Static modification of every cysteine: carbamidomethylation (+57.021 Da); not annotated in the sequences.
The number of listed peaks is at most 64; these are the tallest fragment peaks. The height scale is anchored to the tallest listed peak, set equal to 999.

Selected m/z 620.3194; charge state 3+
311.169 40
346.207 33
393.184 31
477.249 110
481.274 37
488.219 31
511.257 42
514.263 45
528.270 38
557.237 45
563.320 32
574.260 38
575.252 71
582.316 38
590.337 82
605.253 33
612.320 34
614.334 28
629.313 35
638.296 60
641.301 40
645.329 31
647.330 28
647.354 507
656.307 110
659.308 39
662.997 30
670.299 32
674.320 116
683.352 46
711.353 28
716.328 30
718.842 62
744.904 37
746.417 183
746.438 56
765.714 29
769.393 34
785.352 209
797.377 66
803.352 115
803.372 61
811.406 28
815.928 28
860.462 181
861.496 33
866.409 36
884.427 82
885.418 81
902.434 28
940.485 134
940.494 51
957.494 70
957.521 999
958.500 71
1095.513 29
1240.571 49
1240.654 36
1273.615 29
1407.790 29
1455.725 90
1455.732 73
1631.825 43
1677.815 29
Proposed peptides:
1) LDPTTMGSVPNVGLMAQK (confidence 0.99)
Mods: none
Elemental formula: C79H135N21O26S2
Calculated mass: 1857.9329 Da
Precursor error: +1.9 ppm
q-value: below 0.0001
Interpreted peaks: [(311.169, "internal-VPN"), (346.207, "y3"), (477.249, "y4"), (481.274, "internal-PNVGL"), (488.219, "internal-PTTMG"), (528.270, "b5"), (575.252, "internal-PTTMGS"), (590.337, "y5"), (612.320, "internal-PNVGLM"), (641.301, "b6-H2O"), (647.354, "y6"), (659.308, "b6"), (716.328, "b7"), (746.417, "y7"), (785.352, "b8-H2O"), (803.352, "b8"), (815.928, "y16 2+"), (860.462, "y8"), (884.427, "b9-H2O"), (902.434, "b9"), (940.494, "y9-NH3"), (957.521, "y9"), (1095.513, "b11-H2O")]

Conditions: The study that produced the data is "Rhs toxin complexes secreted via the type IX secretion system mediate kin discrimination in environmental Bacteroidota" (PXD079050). The origin of the sample is Chryseobacterium nematophagum. Sample conditions: material: culture supernatant (secreted proteins); time: overnight culture; extract: TCA precipitation. Protein digestion was performed with trypsin. Which instrument? timsTOF HT.